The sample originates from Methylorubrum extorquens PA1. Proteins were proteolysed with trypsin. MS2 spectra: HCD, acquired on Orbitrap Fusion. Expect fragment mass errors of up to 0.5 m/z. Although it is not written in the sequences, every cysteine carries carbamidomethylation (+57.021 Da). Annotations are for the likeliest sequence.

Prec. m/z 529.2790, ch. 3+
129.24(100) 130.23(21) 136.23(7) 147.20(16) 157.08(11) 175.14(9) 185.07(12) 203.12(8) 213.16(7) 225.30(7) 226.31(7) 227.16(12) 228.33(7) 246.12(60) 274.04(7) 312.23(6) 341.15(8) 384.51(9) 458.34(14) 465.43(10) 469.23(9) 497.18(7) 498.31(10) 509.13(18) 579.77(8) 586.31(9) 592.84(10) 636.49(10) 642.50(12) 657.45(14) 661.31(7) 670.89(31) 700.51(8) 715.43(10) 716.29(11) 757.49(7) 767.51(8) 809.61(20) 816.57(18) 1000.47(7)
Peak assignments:
147.20	y1
246.12	y2
458.34	y4
657.45	y6
715.43	y12 2+
157.08	b2
816.57	b7
465.43	b8 2+
670.89	b12 2+
642.50	y11-H2O 2+
129.24	a2 or y1-H2O
586.31	y5 or b5
Sequence: GVKDWDDLAKPDVK, 99%
Mods: none
Chemical formula: C71H112N18O23
Calculated mass: 1584.8148 Da
Intensity explained: 53%
Observed mass: 1584.815 Da